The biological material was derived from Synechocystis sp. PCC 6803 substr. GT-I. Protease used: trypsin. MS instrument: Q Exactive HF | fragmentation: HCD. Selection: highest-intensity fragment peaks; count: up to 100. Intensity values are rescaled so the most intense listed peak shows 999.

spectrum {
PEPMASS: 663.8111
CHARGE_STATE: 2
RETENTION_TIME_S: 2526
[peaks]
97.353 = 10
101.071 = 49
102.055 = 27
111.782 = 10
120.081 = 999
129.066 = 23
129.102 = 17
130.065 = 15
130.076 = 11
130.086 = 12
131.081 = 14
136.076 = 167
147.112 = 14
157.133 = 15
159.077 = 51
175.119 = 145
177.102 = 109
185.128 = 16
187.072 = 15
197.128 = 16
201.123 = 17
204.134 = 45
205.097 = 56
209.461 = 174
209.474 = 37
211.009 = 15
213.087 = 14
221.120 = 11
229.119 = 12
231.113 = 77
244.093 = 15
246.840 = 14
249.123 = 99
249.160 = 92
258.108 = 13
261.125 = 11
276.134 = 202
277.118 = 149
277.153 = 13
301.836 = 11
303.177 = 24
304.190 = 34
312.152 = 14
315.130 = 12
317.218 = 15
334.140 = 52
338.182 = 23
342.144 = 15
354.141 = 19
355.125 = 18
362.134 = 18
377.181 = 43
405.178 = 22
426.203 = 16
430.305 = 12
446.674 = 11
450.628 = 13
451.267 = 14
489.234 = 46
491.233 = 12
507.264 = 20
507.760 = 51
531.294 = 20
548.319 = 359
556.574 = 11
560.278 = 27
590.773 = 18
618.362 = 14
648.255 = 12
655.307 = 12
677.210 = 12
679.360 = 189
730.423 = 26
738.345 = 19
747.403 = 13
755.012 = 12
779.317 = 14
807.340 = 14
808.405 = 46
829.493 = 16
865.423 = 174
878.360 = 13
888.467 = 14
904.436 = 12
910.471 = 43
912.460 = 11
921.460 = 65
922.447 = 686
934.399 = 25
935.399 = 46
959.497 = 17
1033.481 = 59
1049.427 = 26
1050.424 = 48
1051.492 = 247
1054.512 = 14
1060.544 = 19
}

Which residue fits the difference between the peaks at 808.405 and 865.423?
The interval measures 57.018 and matches glycine (G), residue mass 57.021.

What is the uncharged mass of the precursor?
Neutral mass = 2 × (m/z − 1.00728) = 1325.608 Da.

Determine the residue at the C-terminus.
Arginine [R].

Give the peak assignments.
{"175.119": "y1 +R", "338.182": "y2 +Y", "451.267": "y3 +L", "548.319": "y4 +P", "679.360": "y5 +M", "808.405": "y6 +Q(+0.98)", "865.423": "y7 +G", "922.447": "y8 +G", "1051.492": "y9 +E", "129.066": "b2 +AG", "276.134": "b3 +F", "405.178": "b4 +E", "531.294": "y4-NH3", "1033.481": "y9-H2O", "590.773": "y10-H2O^2", "101.071": "a2", "377.181": "a4", "159.077": "internal EG-CO", "177.102": "internal GF-CO", "187.072": "internal EG", "205.097": "internal GF", "244.093": "internal EGG", "249.123": "internal FE-CO", "249.160": "internal LY-CO", "277.118": "internal FE", "277.153": "internal LY", "334.140": "internal GFE", "102.055": "imm E", "120.081": "imm F", "136.076": "imm Y"}

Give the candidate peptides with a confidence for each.
#1 AGFEGGQ(+0.98)MPLYR (confident, 99%)

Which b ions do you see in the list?
b2, b3 and b4.

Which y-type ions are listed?
y1, y2, y3, y4, y5, y6, y7, y8 and y9.

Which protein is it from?
Large ribosomal subunit protein uL15 (rplO, P73303), residues 48 to 59.